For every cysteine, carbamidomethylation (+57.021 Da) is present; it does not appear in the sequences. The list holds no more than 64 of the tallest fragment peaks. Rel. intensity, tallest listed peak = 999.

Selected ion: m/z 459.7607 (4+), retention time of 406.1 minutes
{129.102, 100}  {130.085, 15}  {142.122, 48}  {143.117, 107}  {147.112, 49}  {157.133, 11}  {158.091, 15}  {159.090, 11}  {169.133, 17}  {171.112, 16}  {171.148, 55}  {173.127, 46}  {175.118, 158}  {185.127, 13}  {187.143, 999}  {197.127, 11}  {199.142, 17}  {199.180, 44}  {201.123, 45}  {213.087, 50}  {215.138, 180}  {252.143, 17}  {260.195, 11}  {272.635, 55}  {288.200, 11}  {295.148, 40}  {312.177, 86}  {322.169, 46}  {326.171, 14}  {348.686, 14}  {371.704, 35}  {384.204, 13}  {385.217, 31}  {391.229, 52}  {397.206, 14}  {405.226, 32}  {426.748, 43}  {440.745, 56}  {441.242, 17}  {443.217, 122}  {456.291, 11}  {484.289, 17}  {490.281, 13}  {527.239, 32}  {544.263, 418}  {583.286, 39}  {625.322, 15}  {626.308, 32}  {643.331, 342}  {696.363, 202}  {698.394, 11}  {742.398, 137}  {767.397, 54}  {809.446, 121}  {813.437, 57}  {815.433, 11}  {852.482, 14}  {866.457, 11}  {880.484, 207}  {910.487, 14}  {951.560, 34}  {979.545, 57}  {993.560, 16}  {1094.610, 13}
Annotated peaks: 143.117 int AV-CO; 157.133 int LA-CO; 158.091 y1-NH3+; 171.112 int AV; 171.148 int VV-CO; 173.127 int VT-CO; 175.118 y1+; 185.127 int LA; 187.143 a2+; 197.127 b2-H2O+; 199.142 int VV; 201.123 int VT; 213.087 int PD; 215.138 b2+; 272.635 y4++; 295.148 y2-NH3+; 312.177 y2+; 322.169 y5++; 326.171 int PDL; 371.704 y6++; 385.217 int LDR; 397.206 int PDLA; 443.217 y3+; 484.289 int LDRV; 527.239 y4-NH3+; 544.263 y4+; 625.322 y5-H2O+; 626.308 y5-NH3+; 643.331 y5+; 742.398 y6+; 813.437 y7+; 910.487 b8+; 1094.610 b10+
Proposed sequence: TLLDRVPDLAVVTMHR (very high)
Theoretical neutral mass: 1835.0087 Da
Intensity explained: 71%
Bond coverage: 9 of 15
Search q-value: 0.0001
Precursor neutral mass: 1835.014 Da

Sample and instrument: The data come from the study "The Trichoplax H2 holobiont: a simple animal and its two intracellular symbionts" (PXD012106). Sample source (organism): Trichoplax sp. H2. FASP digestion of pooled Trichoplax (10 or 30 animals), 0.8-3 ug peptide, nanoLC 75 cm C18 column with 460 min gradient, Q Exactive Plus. Conditions of this sample: material: whole animals. Protein cleavage by trypsin. The fragments were produced by HCD.